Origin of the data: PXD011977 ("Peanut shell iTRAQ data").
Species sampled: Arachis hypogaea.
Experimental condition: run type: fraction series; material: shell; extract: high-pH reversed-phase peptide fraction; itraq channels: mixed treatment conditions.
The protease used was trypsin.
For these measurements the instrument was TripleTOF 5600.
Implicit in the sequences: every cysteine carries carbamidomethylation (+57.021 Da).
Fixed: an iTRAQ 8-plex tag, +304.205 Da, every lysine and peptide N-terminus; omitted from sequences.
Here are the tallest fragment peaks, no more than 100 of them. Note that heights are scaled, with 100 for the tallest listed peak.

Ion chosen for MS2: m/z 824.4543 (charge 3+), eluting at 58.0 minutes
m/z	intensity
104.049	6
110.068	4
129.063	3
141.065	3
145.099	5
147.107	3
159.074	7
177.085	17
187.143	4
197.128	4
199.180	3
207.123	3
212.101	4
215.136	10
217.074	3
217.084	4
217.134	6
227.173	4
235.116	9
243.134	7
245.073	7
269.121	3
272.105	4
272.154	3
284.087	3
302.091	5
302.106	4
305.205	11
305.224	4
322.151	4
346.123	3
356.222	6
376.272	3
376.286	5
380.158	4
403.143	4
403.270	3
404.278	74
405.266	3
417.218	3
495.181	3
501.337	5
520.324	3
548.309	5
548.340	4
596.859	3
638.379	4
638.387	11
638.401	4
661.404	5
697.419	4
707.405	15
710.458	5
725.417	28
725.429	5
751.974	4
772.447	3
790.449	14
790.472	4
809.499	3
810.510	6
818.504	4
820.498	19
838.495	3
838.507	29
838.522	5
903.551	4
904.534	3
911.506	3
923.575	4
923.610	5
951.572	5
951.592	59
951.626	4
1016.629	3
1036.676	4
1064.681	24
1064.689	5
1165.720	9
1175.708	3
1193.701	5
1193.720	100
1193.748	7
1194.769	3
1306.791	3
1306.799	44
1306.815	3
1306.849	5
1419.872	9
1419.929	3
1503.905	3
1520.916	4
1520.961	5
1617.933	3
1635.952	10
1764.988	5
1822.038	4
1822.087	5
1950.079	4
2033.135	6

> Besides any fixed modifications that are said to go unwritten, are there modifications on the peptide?
No, there is none to report.

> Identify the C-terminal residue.
Glycine, G.

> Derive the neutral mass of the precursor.
A neutral mass of 2470.341 Da follows from (m/z − 1.00728) × 3.

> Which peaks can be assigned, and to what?
159.074 → y2-H2O
177.085 → y2
199.180 → internal-LL-CO
207.123 → internal-PH-CO
227.173 → internal-LL
235.116 → internal-PH
243.134 → internal-LE
322.151 → internal-PHS
346.123 → internal-TDE
376.286 → a1
403.143 → internal-TDEG
404.278 → b1
501.337 → b2
638.387 → b3
661.404 → internal-PHSLLL
707.405 → b4-H2O
710.458 → b10 2+
725.429 → b4
751.974 → b11-H2O 2+
810.510 → a5
820.498 → b5-H2O
838.507 → b5
911.506 → b14 2+
951.592 → b6
1036.676 → a7
1064.681 → b7
1165.720 → a8
1175.708 → b8-H2O
1193.720 → b8
1306.799 → b9
1419.872 → b10
1520.916 → b11
1617.933 → b12-H2O
1635.952 → b12
1764.988 → b13
1822.038 → b14
1950.079 → b16
2033.135 → b17-H2O

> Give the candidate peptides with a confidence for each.
- VPHSLLLEILTDEGAGTMITG (confidence 99%)

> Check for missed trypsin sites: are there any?
There are none.